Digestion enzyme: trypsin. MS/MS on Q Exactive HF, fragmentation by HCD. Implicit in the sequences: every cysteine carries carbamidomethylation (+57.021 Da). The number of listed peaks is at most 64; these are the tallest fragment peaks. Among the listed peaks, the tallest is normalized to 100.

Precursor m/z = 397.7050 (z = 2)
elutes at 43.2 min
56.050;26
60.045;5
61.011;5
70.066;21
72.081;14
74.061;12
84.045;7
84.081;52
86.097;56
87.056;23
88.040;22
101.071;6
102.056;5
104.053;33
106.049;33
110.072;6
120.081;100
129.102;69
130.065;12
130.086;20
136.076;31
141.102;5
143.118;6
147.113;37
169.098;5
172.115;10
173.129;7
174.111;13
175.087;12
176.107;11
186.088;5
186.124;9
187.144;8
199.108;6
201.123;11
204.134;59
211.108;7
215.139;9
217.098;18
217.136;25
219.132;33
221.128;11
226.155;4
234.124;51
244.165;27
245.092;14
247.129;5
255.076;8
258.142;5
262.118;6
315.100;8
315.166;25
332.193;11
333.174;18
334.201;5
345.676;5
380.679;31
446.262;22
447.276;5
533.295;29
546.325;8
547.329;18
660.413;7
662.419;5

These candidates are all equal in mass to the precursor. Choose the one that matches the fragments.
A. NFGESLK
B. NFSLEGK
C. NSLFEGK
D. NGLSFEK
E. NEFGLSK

B. b and y ions that find a matching peak: 3 for A, 6 for B, 4 for C, 1 for D and 1 for E.

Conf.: very strong, 99%
Identified fragments:
y1: 147.113
y2: 204.134
y3: 333.174
y4: 446.262
y5: 533.295
b2: 262.118
y1-H2O: 129.102
y1-NH3: 130.086
y2-H2O: 186.124
y3-H2O: 315.166
y5-H2O^2: 258.142
b2-NH3: 245.092
a1: 87.056
a2: 234.124
immonium S: 60.045
immonium E-H2O: 84.045
immonium K-NH3: 84.081
immonium L/I: 86.097
immonium E: 102.056
immonium F: 120.081